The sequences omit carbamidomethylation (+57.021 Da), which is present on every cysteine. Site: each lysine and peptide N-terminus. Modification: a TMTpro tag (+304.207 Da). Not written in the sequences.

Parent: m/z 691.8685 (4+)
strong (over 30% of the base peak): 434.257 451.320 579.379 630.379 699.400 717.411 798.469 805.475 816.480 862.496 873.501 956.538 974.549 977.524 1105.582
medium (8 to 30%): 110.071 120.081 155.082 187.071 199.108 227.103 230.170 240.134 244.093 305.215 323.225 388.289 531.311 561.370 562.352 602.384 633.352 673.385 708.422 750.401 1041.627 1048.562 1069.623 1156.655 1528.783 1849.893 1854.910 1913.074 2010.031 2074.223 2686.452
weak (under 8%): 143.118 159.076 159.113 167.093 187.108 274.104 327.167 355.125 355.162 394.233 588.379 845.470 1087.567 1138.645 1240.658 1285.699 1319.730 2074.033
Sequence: EPVSVGTLSEGEGLGADGPEQK
Conf.: very strong, 99%
Modifications: only the fixed ones | Formula: C106[13C]14H196N26[15N]4O43 | Mass error: +0.9 ppm | Cleavages seen: 15 of 21 | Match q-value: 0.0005 | Protein match: Splicing factor, arginine/serine-rich 14 (Predicted) (Sugp2, A6KA71) | Location: 1025-1046 | Taxon: Rattus norvegicus | Order not shown by the fragments: L8-L14
Labelled peaks:
155.082 internal-GP
159.076 internal-GT
159.113 internal-VS-CO
187.071 internal-EG
187.108 internal-VS
199.108 internal-PE-CO
227.103 internal-PE
244.093 internal-GEG
274.104 internal-SEG
305.215 cleaved tag
355.162 internal-PEQ
394.233 y4-H2O²⁺
434.257 b1
451.320 y1
531.311 b2
561.370 y2-H2O
562.352 y2-NH3
579.379 y2
602.384 a3
630.379 b3
699.400 b4-H2O
708.422 y3
717.411 b4
798.469 b5-H2O
805.475 y4
816.480 b5
845.470 y5-NH3
862.496 y5
873.501 b6
956.538 b7-H2O
974.549 b7
977.524 y6
1048.562 y7
1069.623 b8-H2O
1087.567 y8-H2O
1105.582 y8
1156.655 b9-H2O
1285.699 b10-H2O
1528.783 b13-H2O

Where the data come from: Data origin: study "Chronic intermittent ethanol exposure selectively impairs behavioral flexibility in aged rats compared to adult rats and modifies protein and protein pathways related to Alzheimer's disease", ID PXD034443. Organism: Rattus norvegicus. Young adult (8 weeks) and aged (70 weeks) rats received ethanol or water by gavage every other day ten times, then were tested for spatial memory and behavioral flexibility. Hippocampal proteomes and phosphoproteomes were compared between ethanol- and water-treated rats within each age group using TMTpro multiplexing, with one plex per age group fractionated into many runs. Conditions of this sample: material: hippocampus; time: young adult (8 weeks old at start); tmt mix: ethanol gavage and water gavage rats; fraction: 13. Protease used: trypsin. Acquisition instrument: Q Exactive HF.